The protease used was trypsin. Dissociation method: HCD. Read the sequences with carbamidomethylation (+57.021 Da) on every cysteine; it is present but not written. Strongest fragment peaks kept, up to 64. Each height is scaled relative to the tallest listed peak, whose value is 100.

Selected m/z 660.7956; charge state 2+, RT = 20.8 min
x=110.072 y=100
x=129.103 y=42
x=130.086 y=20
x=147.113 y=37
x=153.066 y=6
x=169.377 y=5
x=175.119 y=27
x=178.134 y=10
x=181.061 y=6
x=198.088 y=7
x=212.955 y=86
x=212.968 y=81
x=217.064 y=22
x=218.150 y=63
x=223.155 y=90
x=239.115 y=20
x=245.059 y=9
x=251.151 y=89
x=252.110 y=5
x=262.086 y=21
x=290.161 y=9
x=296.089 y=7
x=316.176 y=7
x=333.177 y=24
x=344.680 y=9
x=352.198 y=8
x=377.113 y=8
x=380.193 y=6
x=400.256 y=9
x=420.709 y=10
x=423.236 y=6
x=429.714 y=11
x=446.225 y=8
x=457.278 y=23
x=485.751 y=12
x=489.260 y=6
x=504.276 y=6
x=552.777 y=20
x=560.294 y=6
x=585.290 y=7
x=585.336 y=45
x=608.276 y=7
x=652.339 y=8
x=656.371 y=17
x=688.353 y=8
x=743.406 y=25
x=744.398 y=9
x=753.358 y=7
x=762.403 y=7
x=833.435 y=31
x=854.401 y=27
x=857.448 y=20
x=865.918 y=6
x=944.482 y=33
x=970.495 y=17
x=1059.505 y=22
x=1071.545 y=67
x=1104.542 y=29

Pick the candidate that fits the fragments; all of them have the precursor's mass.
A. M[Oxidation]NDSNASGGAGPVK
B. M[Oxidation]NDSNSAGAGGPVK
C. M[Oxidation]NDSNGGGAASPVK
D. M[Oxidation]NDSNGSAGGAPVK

B, peptide M[Oxidation]NDSNSAGAGGPVK. Matching b and y ions: 9 for A, 11 for B, 7 for C and 7 for D.

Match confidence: 0.99
Fragment ions: 129.10 -> y1-H2O | 130.09 -> y1-NH3 | 147.11 -> y1 | 198.09 -> b2-CH4SO | 245.06 -> b2-NH3 | 262.09 -> b2 | 377.11 -> b3 | 400.26 -> y4 | 457.28 -> y5 | 585.34 -> y7 | 656.37 -> y8 | 743.41 -> y9 | 857.45 -> y10 | 944.48 -> y11 | 1059.51 -> y12
Further peaks fit a co-eluting peptide: HLTHAQSTLDAK [z=2] - 218.15 -> y2 | 251.15 -> b2 | 333.18 -> y3 | 352.20 -> b3 | 489.26 -> b4 | 560.29 -> b5 | 688.35 -> b6 | 762.40 -> y7 | 833.44 -> y8 | 970.50 -> y9 | 1071.55 -> y10 | 1104.54 -> b10